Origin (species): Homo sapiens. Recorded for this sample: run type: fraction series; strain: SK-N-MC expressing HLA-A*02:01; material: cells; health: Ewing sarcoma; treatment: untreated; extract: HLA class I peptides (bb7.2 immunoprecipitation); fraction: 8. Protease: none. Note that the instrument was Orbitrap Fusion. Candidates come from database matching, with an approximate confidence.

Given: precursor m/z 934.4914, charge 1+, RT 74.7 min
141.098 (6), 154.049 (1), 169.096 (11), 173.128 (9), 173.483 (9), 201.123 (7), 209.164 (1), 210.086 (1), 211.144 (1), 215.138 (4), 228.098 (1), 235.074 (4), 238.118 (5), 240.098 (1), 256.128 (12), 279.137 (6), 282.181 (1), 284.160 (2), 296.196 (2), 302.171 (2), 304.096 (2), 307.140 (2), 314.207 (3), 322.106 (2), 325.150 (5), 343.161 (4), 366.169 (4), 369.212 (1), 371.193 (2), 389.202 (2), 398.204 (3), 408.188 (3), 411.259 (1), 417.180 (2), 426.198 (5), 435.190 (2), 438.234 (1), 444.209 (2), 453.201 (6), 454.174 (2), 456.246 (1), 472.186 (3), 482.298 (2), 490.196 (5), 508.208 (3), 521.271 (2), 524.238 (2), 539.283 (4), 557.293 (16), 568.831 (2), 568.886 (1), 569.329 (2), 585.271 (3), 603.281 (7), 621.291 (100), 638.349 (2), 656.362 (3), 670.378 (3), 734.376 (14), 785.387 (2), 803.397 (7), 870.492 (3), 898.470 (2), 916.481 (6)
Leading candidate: SLLPASSM(+15.99)L
Assignment confidence: secure
Next best: none
PTMs: oxidation on M8; Molecular formula: C40H71N9O14S; Precursor error: +0.0 ppm; Intensity explained: 79%; Protein match: DEP domain-containing protein 1A (DEPDC1, Q5TB30); Protein positions: 575-583; Measured neutral mass: 933.484 Da; Order not shown by the fragments: S1-L2
Fragment annotation:
* 169.096 = int. PA
* 173.128 = a2
* 201.123 = b2
* 211.144 = int. LP
* 215.138 = y2-CH4SO
* 235.074 = int. SM(+15.99)
* 238.118 = int. PAS-H2O
* 256.128 = int. PAS
* 279.137 = y2
* 282.181 = int. LPA
* 302.171 = y3-CH4SO
* 304.096 = int. SSM(+15.99)-H2O
* 314.207 = b3
* 322.106 = int. SSM(+15.99)
* 343.161 = int. PASS
* 366.169 = y3
* 369.212 = int. LPAS
* 389.202 = y4-CH4SO
* 411.259 = b4
* 435.190 = y4-H2O
* 453.201 = y4
* 482.298 = b5
* 490.196 = int. PASSM(+15.99)
* 524.238 = y5
* 557.293 = y6-CH4SO
* 569.329 = b6
* 603.281 = y6-H2O
* 621.291 = y6
* 638.349 = b7-H2O
* 656.362 = b7
* 670.378 = y7-CH4SO
* 734.376 = y7
* 785.387 = b8-H2O
* 803.397 = b8
* 870.492 = precursor-CH4SO
* 916.481 = precursor-H2O